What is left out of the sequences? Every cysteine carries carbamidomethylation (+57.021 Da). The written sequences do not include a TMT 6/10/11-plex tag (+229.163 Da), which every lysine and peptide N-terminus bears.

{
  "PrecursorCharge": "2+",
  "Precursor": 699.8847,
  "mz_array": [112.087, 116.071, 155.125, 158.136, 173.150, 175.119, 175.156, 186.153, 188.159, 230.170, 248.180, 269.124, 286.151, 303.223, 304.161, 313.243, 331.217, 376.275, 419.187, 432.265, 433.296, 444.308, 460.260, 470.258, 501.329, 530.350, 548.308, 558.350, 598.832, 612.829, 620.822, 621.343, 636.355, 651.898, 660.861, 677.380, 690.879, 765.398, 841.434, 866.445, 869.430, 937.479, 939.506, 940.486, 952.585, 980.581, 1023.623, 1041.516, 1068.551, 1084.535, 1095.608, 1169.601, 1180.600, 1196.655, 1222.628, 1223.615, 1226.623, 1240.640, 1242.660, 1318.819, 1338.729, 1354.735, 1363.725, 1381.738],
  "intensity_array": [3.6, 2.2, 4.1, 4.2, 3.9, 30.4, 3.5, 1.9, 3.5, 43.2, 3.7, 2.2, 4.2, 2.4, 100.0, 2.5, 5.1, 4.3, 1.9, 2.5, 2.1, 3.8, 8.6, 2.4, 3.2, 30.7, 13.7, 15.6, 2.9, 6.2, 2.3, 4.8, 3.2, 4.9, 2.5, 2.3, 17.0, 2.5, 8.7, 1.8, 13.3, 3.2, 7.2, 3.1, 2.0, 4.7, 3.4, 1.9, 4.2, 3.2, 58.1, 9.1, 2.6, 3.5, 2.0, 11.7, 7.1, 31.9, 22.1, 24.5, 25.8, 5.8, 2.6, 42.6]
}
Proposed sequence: TEYKDER
Confidence: 0.95
Modified residues: only the fixed ones; Formula: C55[13C]8H101N13[15N]2O20; Precursor error: -0.6 ppm; Intensity explained: 49%; Bonds covered: 5 of 6; Measured neutral mass: 1397.755 Da
Matched peaks:
175.12	y1
304.16	y2
419.19	y3
939.51	y5
470.26	y5^2
1068.55	y6
331.22	b1
460.26	b2
980.58	b4
1095.61	b5
548.31	b5^2
612.83	b6^2
286.15	y2-H2O
303.22	a1
432.27	a2
952.59	a4
690.88	precursor-H2O^2
636.36	int(YKD)
765.40	int(EYKD)
112.09	Imm-R-NH3
230.17	tag ion

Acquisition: The sample was sourced from Staphylococcus aureus. Experimental condition: tmt mix: ticagrelor doses and temperatures (2D thermal proteome profiling). Proteins were digested with trypsin. Analysis was carried out on Q Exactive.